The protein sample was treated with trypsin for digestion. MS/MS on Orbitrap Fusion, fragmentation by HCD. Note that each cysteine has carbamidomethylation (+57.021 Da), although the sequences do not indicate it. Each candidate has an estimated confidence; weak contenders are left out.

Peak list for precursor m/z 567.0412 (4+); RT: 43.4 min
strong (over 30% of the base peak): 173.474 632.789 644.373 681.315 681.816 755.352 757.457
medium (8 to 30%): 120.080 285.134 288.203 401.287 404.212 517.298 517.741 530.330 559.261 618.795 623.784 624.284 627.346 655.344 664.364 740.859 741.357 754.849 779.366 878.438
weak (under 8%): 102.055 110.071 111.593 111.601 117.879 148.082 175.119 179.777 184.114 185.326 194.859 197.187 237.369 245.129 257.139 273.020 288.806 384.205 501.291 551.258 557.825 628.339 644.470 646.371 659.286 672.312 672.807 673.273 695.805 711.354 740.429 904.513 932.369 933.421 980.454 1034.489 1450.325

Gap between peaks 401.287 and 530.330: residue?
The interval measures 129.043 and matches glutamate (E), residue mass 129.043.

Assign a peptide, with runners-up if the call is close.
HFVAQQHGETEPFINEIIR - almost certain

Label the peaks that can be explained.
175.119  y1
288.203  y2
401.287  y3
530.330  y4
644.373  y5
757.457  y6
501.291  y8^2
285.134  b2
384.205  b3
711.354  b6
1034.489  b9
517.741  b9^2
632.789  b11^2
681.315  b12^2
754.849  b13^2
627.346  y5-NH3
740.429  y6-NH3
559.261  b10-H2O^2
623.784  b11-H2O^2
672.312  b12-H2O^2
672.807  b12-NH3^2
257.139  a2
245.129  PF internal
102.055  imm. E
110.071  imm. H
120.080  imm. F
624.284  b11-H2O^2 iso1
681.816  b12^2 iso1
755.352  b13^2 iso1

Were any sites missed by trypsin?
The peptide contains none.

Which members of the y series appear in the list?
y1, y2, y3, y4, y5, y6 and y8.

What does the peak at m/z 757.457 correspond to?
The peak at m/z 757.457 is y6: the last 6 residues (INEIIR), charge 1+.

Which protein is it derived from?
Nuclear export receptor Crm1 (crm1, B6K0G5), residues 599 to 617.